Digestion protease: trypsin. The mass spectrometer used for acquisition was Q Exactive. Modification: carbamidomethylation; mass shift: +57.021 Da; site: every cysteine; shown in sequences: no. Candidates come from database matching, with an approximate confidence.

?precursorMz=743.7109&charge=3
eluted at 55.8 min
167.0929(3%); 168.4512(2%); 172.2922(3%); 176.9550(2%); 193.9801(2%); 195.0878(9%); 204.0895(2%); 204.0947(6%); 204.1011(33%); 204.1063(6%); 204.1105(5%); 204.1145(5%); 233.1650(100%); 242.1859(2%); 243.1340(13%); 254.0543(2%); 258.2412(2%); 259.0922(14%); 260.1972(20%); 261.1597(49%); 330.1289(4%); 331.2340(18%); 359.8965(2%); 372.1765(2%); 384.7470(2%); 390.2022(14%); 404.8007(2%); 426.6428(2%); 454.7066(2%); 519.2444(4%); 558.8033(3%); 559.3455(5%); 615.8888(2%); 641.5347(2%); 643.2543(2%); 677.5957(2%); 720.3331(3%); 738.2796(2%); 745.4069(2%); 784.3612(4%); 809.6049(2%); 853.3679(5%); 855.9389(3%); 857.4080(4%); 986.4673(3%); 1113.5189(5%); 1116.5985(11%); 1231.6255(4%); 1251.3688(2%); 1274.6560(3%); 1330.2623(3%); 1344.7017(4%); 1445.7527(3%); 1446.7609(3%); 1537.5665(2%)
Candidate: FLEEAGHTIDGGTRGEVEAIK
Match confidence: high
Could also be: n/a
PTMs: none
Explained intensity: 71%
Backbone bonds with an ion: 11 of 20
Precursor neutral mass: 2228.111 Da
Matched peaks: 233.1650 = a2 | 261.1597 = b2 | 260.1972 = y2 | 331.2340 = y3 | 390.2022 = b3 | 259.0922 = int. EE | 243.1340 = int. LE | 1116.5985 = y11 | 195.0878 = int. GH | 1113.5189 = b10 | 559.3455 = y5 | 1231.6255 = y12 | 330.1289 = int. EEA | 1344.7017 = y13 | 519.2444 = b4 | 784.3612 = b7 | 558.8033 = y11 2+ | 855.9389 = y17 2+ | 1446.7609 = y14 isotope | 167.0929 = int. GH-CO | 1445.7527 = y14 | 745.4069 = y7 | 242.1859 = y2-H2O | 372.1765 = int. LEE